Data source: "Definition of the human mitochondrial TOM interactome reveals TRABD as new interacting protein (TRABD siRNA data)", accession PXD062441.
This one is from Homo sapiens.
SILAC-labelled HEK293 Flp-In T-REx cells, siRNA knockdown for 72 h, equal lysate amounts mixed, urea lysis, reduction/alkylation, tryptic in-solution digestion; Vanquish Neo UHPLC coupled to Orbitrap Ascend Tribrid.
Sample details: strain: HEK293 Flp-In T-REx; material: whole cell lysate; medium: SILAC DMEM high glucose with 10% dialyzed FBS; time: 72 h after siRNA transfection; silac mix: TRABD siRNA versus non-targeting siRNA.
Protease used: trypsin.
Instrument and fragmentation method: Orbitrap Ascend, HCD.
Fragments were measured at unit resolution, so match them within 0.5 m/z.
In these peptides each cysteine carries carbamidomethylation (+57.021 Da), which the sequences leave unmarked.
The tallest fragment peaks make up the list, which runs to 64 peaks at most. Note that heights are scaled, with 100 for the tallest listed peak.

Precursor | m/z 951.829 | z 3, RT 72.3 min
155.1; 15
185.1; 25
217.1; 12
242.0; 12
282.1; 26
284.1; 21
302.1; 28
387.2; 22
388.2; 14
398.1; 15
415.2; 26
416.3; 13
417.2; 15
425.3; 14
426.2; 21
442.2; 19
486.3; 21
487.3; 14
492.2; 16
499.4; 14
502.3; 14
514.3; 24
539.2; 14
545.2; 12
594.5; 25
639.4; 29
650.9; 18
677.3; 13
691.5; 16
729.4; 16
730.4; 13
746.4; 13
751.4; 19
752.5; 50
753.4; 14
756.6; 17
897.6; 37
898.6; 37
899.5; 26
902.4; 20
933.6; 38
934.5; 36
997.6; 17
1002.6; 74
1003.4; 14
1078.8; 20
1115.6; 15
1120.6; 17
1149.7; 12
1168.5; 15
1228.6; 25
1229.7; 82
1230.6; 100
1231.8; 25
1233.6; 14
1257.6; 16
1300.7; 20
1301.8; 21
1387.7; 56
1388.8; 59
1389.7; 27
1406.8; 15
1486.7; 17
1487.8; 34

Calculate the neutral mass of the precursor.
The expression (m/z − 1.00728) × 3 evaluates to 2852.465 Da.

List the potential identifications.
VLHAAFIPFGDITDIQIPLDYETEK[Label:13C(6)15N(2)]
Probability correct: 99%

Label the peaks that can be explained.
155.1 -> y1+; 185.1 -> a2+; 284.1 -> y2+; 425.3 -> b8++; 492.2 -> b5+; 514.3 -> y4+; 639.4 -> b6+; 677.3 -> y5+; 752.5 -> b7+; 753.4 -> b7+ isotope; 1002.6 -> y8+; 1003.4 -> y8+ isotope; 1115.6 -> y9+; 1168.5 -> b11+

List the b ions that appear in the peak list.
b5, b6, b7, b8 and b11.

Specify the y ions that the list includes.
y1, y2, y4, y5, y8 and y9.

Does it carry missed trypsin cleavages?
None.